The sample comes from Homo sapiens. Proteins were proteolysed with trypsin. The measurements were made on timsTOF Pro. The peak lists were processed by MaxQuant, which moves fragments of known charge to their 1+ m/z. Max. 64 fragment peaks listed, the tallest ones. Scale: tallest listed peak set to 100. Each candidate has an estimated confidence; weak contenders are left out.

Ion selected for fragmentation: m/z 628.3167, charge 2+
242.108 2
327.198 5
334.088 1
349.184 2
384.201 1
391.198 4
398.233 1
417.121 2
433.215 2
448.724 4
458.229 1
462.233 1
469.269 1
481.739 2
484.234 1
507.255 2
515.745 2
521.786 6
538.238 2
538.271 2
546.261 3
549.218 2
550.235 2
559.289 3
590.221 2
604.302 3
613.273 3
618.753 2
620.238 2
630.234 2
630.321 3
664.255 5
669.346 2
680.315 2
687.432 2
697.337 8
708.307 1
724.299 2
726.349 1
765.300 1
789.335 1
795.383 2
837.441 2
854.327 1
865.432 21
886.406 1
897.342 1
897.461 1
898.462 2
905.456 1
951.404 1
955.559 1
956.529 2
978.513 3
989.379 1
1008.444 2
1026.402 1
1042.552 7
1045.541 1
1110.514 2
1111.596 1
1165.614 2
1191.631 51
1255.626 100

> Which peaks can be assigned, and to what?
327.198 (y3-CH4SO) | 391.198 (y3) | 433.215 (b8++) | 462.233 (y4) | 481.739 (b9++) | 546.261 (b10-H2O++) | 559.289 (y5) | 630.321 (y6) | 680.315 (b6-NH3) | 697.337 (b6) | 865.432 (b8)

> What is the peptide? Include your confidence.
GRPWEAPAPM[Oxidation]K - 0.99

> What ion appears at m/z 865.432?
m/z 865.432, ion b8, the first 8 residues (GRPWEAPA), charge 1+.

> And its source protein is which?
Filamin-binding LIM protein 1 (FBLIM1, Q8WUP2), residues 40 to 50.

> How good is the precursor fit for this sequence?
The calculated m/z comes out at 628.3162, for an error of +0.7 ppm.

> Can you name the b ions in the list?
b6, b8 and b9.